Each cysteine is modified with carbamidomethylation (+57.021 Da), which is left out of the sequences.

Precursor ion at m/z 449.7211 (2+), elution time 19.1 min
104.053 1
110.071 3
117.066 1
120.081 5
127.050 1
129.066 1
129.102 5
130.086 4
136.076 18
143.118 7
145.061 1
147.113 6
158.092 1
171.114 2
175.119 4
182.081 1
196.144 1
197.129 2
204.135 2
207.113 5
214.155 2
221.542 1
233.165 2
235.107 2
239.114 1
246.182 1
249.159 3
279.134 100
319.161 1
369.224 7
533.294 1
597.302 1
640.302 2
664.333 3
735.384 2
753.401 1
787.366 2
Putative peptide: YAMTLDGK, 0.99
Molecular formula: C39H63N9O13S | Monoisotopic mass: 897.4266 Da | Precursor error: +1.2 ppm | Cleavages seen: 5 of 7 | Measured neutral mass: 897.428 Da | Stretches of unproven order: Y1-A2, T4-L5
Peak labels:
* 104.053 = imm. M
* 129.102 = y1-H2O
* 130.086 = y1-NH3
* 136.076 = imm. Y
* 147.113 = y1
* 204.135 = y2
* 207.113 = a2
* 235.107 = b2
* 319.161 = y3
* 533.294 = y5
* 664.333 = y6

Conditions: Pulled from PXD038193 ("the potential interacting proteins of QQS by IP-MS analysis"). In terms of species, the sample is from Arabidopsis thaliana. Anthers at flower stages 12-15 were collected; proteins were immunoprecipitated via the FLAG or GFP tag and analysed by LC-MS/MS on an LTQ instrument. Sample details: material: anthers; time: flower stage 12-15; genotype: QQS overexpression (35S:QQS-GFP); extract: anti-GFP immunoprecipitation. Proteins were subjected to digestion with trypsin. Instrument: LTQ; fragmentation: HCD.